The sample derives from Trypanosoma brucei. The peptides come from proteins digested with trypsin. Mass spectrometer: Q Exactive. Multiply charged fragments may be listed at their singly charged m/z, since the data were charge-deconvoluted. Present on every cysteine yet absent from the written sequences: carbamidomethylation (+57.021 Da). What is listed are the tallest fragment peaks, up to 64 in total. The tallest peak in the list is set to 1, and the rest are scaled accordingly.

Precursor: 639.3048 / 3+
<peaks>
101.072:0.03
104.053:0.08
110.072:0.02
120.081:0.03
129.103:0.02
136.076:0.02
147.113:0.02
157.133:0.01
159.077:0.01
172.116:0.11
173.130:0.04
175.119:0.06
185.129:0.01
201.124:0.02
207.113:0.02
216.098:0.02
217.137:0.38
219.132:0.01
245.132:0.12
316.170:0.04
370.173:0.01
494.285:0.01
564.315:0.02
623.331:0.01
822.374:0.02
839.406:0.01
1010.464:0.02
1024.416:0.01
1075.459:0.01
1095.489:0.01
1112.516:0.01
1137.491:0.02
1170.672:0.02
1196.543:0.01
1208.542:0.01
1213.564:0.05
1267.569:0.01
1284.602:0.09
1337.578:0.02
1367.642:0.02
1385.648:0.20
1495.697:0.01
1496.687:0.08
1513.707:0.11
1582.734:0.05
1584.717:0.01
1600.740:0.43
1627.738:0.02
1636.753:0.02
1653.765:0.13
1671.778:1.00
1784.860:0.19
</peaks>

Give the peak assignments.
175.119 [y1+ +R], 494.285 [y3+ +YR], 623.331 [y4+ +E], 839.406 [y6+ +SE], 1112.516 [y8+ +CI], 1213.564 [y9+ +T], 1284.602 [y10+ +A], 1385.648 [y11+ +T], 1513.707 [y12+ +Q], 1600.740 [y13+ +S], 1671.778 [y14+ +A], 1784.860 [y15+ +L], 245.132 [b2+ +ML], 316.170 [b3+ +A], 822.374 [y6-NH3+], 1095.489 [y8-NH3+], 1196.543 [y9-NH3+], 1267.569 [y10-NH3+], 1367.642 [y11-H2O+], 1495.697 [y12-H2O+], 1496.687 [y12-NH3+], 1582.734 [y13-H2O+], 1653.765 [y14-H2O+], 217.137 [a2+], 157.133 [internal LA-CO], 159.077 [internal AS], 173.130 [internal IS-CO], 185.129 [internal LA], 201.124 [internal IS], 216.098 [internal SQ], 101.072 [imm. Q], 104.053 [imm. M], 136.076 [imm. Y]

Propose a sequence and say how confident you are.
{"MLASQTATCISEEYRR": "99%"}

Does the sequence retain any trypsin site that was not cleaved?
Count: 1. Location: after R15.

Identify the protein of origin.
Eukaryotic translation initiation factor 3 subunit 7-like protein (Tb06.26G9.950, Q587A3), residues 365 to 380.